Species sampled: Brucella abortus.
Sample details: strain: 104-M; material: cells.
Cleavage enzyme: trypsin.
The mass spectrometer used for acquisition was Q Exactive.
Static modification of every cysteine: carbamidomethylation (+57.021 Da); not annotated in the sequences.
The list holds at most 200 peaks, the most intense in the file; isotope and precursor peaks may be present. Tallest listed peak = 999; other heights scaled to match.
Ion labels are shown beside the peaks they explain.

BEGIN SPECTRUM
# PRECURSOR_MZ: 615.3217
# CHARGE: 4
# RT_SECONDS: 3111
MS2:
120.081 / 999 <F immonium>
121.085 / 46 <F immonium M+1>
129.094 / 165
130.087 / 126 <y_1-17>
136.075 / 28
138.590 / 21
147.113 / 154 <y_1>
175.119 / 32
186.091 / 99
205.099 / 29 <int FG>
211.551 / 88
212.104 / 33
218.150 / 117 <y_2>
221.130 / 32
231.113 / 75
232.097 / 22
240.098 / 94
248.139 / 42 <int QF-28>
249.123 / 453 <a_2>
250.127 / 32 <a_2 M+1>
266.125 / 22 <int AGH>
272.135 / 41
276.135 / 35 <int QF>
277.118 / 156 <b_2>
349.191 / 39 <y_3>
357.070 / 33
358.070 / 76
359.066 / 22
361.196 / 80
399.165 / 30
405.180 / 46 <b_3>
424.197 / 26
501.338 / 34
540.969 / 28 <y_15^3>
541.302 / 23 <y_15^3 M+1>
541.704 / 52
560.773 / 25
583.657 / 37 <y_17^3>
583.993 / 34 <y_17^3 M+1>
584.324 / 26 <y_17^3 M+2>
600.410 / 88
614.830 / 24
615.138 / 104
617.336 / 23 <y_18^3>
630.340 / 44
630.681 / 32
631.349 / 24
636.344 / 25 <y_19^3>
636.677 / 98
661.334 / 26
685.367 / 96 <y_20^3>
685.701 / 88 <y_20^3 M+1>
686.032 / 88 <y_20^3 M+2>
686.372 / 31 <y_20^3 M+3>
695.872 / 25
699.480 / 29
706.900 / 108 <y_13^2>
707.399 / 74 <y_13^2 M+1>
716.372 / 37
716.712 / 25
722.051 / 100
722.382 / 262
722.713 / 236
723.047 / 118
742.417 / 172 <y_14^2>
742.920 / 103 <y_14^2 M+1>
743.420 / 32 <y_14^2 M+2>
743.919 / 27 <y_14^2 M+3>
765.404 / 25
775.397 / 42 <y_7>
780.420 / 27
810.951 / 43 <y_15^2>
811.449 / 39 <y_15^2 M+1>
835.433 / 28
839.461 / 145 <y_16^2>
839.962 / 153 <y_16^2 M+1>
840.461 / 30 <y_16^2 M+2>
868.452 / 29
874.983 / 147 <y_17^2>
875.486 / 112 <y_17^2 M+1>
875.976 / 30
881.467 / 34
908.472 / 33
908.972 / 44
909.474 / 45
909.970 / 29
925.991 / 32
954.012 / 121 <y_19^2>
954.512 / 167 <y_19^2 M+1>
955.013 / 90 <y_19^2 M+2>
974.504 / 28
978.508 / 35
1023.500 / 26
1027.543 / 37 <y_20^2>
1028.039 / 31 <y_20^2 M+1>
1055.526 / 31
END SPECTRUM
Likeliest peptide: FEQFGTAGHAASIRPIPLSEMAK
Confidence: secure, 99%
Not ruled out: none
Elemental formula: C110H172N30O32S
Calculated monoisotopic mass: 2457.2475 Da
Mass error: +4.2 ppm
Explained intensity: 61%
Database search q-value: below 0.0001
From protein: Fructose-1,6-bisphosphate aldolase (fbaA, Q578Z2)
Position in protein: 320-342
Organism: Brucella abortus
Neutral mass: 2457.258 Da
Residues the ladder does not order: F1-E2, A11-I16, P17-E20